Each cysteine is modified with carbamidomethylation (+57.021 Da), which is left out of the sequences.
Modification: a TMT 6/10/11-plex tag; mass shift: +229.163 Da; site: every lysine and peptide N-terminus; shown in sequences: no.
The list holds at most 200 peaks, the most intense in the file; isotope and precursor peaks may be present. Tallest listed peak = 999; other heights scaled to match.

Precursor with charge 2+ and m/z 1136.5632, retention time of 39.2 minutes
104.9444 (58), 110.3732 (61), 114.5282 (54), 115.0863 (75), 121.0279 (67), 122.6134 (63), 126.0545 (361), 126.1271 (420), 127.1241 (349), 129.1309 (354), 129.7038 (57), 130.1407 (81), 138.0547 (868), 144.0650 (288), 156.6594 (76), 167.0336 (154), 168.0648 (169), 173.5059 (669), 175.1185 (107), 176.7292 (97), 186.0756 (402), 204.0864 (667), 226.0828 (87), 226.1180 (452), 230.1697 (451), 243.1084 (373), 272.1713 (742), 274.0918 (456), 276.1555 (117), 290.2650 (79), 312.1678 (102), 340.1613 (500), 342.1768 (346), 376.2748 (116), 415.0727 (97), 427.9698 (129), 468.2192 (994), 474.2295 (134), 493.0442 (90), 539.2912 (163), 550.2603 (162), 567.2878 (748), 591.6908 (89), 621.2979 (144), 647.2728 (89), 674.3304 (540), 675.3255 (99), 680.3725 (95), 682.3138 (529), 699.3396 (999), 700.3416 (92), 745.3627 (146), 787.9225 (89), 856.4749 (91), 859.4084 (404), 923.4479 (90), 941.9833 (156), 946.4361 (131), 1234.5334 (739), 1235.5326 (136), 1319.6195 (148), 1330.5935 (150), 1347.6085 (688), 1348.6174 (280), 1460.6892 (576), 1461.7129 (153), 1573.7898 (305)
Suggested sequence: NTNDANSCQIIIPQNQVN
Conf.: 99%
PTMs: only the fixed ones | Chemical formula: C90[13C]4H155N28[15N]O34S | Error: +0.1 ppm | Matched intensity: 54% | Cleavages seen: 9 of 17 | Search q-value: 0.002 | Measured neutral mass: 2271.112 Da | Termini: one end was not made by the enzyme
What each peak is: 699.3396 y6, 468.2192 internal PQNQ, 567.2878 internal PQNQV, 1234.5334 b9, 1347.6085 b10, 1460.6892 b11, 674.3304 b4, 682.3138 y6-NH3, 340.1613 internal PQN, 230.1697 tag ion, 126.1271 tag reporter, 859.4084 b6, 129.1309 tag reporter, 127.1241 tag reporter, 342.1768 y3-H2O, 1573.7898 b12, 1348.6174 b10 iso1, 1330.5935 b10-NH3, 1319.6195 a10, 745.3627 b5, 1235.5326 b9 iso1, 474.2295 y4, 946.4361 b7, 700.3416 y6 iso1, 130.1407 tag reporter

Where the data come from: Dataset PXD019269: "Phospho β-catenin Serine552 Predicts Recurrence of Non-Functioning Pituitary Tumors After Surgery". Organism of origin: Homo sapiens. The sample: material: pituitary tumour tissue; clinical group: non-functioning pituitary tumour; extract: TiO2 phosphopeptide enrichment; tmt channels: non-invasive/non-recurrent (126), invasive (127, 129), recurrent (130); fraction: bRPLC fraction 10. Digested with trypsin. The instrument was LTQ Orbitrap, and the fragmentation method was HCD.